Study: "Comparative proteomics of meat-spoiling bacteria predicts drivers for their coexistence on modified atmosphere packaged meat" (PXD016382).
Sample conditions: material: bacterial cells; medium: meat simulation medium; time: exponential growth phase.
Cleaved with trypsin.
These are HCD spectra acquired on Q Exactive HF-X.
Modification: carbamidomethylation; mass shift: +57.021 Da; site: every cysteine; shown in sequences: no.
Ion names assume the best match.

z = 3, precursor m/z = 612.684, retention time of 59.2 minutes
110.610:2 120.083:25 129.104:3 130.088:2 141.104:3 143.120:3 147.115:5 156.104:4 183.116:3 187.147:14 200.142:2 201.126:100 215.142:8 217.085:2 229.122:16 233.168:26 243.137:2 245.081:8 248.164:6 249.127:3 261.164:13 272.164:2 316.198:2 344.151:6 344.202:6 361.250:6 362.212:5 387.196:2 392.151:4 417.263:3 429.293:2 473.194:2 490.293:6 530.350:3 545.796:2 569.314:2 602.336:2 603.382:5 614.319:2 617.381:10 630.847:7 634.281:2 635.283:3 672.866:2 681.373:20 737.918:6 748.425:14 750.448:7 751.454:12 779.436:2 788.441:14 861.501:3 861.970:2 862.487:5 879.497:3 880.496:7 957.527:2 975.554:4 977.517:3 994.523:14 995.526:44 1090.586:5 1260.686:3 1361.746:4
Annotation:
147.115 y1
417.263 y3
530.350 y4
617.381 y5
748.425 y6
861.501 y7
975.554 y8
1090.586 y9
545.796 y9++
602.336 y10++
1260.686 y11
630.847 y11++
1361.746 y12
681.373 y12++
737.918 y13++
788.441 y14++
861.970 y15++
261.164 b2
362.212 b3
129.104 y1-H2O
130.088 y1-NH3
672.866 y12-NH3++
779.436 y14-H2O++
344.202 b3-H2O
957.527 b9-H2O
233.168 a2
272.164 internal ITG
387.196 internal TGLD
120.083 immonium F
What it could be: {"LFTITGLDNIMSINRK": "99%"}
PTMs: none
Molecular formula: C81H138N22O24S
Monoisotopic mass: 1834.9975 Da
Intensity explained: 39%
Measured neutral mass: 1835.030 Da
Stretches of unproven order: N14-R15
Further peaks fit a co-eluting peptide: DIDEFLELTK [z=2] - b2 229.122, y2 248.164, b3 344.151, y3 361.250, b4 473.194, y4 490.293, y5 603.382, y6 750.448, y7 879.497, y8 994.523